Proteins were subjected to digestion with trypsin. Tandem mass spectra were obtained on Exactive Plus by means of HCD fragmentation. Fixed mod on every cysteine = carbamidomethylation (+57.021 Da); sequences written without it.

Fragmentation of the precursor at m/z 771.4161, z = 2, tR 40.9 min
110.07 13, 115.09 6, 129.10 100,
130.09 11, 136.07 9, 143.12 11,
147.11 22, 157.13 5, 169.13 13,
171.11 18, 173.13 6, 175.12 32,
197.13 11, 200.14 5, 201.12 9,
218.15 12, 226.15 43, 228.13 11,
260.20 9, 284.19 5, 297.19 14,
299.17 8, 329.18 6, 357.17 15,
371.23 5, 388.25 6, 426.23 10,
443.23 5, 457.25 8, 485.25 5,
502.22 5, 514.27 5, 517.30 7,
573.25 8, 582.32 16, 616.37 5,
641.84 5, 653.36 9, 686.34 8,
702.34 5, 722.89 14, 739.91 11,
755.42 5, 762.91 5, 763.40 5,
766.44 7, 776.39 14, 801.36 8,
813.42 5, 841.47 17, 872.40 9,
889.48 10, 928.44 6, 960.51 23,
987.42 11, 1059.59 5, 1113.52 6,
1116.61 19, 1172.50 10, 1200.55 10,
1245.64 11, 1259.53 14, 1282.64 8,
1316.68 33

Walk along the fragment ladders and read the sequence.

Charge 2+ and m/z 771.4161 put the neutral mass of the precursor at 1540.818 Da.

y series, C-terminal residue first, counted from water plus a proton (19.018):
y1 147.11: +128.09 = K
y2 260.20: +113.09 = L/I
y3 388.25: +128.05 = Q
y4 517.30: +129.05 = E
y5 616.37: +99.07 = V
y6 776.39: +160.02 = C(+57.02)
y7 889.48: +113.09 = L/I
y8 960.51: +71.03 = A
y9 1059.59: +99.08 = V
y10 1116.61: +57.02 = G
y11 1245.64: +129.03 = E
y12 1316.68: +71.04 = A
MH+ - last y ion: 225.14 = a gap that may be K + P (this step gives no order)

b ladder, starting at 1.007 for a proton, read from the N-terminus:
b2 226.15: +225.14 = a gap that may be K + P (this step gives no order)
b3 297.19: +71.04 = A
b4 426.23: +129.04 = E
b ion 582.32: +156.09 = a gap that may be R, or G + V (this step gives no order)
b ion 653.36: +71.04 = A
b ion 766.44: +113.08 = L/I
b ion 1282.64: +516.20 = a gap (residues unknown)
Mass difference, last b ion to MH+ minus H2O: 241.17 = a gap that may be K + L/I (this step gives no order)

Together the steps give {225.14}AEGVALCVEQLK, with each open stretch written as its mass. Any L could be I.

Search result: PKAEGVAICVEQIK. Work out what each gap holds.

The gap of 225.14 is PK, calculated 225.148.
Its calculated mass is 1540.828 Da, and the precursor gives 1540.818.

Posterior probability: 0.90
Labelled peaks: 147.11 y1, 260.20 y2, 388.25 y3, 517.30 y4, 616.37 y5, 776.39 y6, 889.48 y7, 960.51 y8, 1059.59 y9, 1116.61 y10, 1245.64 y11, 1316.68 y12, 722.89 y13(2+), 226.15 b2, 297.19 b3, 426.23 b4, 582.32 b6, 653.36 b7, 766.44 b8, 1282.64 b12, 129.10 y1-H2O, 130.09 y1-NH3, 371.23 y3-NH3, 762.91 precursor-NH3(2+), 143.12 internal VA-CO, 171.11 internal VA, 200.14 internal KA, 228.13 internal GVA, 284.19 internal VAI, 329.18 internal KAE, 357.17 internal VEQ